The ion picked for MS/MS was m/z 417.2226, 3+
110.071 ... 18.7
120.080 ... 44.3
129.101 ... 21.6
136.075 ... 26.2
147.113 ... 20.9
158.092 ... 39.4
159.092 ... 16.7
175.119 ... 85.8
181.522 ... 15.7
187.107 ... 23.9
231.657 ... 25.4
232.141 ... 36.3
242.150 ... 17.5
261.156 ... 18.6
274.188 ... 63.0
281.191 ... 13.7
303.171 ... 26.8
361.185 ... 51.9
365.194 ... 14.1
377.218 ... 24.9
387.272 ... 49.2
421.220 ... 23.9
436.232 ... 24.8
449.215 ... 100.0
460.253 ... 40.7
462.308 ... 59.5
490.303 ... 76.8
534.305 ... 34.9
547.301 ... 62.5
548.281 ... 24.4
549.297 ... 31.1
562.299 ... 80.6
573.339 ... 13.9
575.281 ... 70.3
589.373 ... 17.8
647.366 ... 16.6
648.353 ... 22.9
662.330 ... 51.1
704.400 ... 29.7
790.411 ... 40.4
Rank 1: RYELLDVEGR - 99%
Formula: C54H88N16O18 | Source protein: Rhoptry kinase family protein ROP25 (ROP25, S8GEC6) | Protein's organism: Toxoplasma gondii
Assigned peaks: 136.08: immonium Y, 158.09: y1-NH3, 175.12: y1, 232.14: y2, 361.19: y3, 421.22: a3, 449.22: b3, 460.25: y4, 534.31: a4, 562.30: b4, 575.28: y5, 790.41: b6

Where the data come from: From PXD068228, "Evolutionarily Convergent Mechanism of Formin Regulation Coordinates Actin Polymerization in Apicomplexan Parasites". The biological material was derived from Toxoplasma gondii ME49. Sample conditions: strain: ME49; extract: in-gel tryptic digest. The digesting enzyme was trypsin. What were the spectra measured on? Orbitrap Eclipse.